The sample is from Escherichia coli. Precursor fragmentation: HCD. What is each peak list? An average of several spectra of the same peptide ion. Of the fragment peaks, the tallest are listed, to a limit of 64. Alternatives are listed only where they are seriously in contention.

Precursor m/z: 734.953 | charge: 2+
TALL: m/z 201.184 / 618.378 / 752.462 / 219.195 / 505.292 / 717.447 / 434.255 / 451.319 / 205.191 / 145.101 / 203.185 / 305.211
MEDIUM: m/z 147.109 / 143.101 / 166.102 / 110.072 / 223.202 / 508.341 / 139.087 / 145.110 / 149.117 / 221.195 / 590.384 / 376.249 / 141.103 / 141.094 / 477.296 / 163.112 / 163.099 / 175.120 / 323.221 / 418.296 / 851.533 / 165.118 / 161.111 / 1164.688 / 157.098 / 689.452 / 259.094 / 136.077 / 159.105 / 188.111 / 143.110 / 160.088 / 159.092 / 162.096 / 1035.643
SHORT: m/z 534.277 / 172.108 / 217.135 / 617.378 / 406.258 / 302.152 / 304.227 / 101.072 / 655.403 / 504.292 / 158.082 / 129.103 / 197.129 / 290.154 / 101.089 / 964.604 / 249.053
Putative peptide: [iTRAQ8plex]-EALVPFGK[iTRAQ8plex]
Estimated probability: 0.99
Next best: none in contention
Modified residues: an iTRAQ 8-plex tag on the N-terminus and an iTRAQ 8-plex tag on K8; Share of listed intensity explained: 41%; Protein match: Orotidine 5'-phosphate decarboxylase (pyrF, P08244); Position in protein: 112-119; Order not fixed by the main ion series: none
Ions assigned: 618.378 [b3], 752.462 [y4], 505.292 [b2], 717.447 [b4], 434.255 [b1], 451.319 [y1], 305.211 [tag ion], 508.341 [y2], 590.384 [a3], 477.296 [a2], 851.533 [y5], 689.452 [a4], 1035.643 [y7], 406.258 [a1], 302.152 [internal PFG], 655.403 [y3], 964.604 [y6]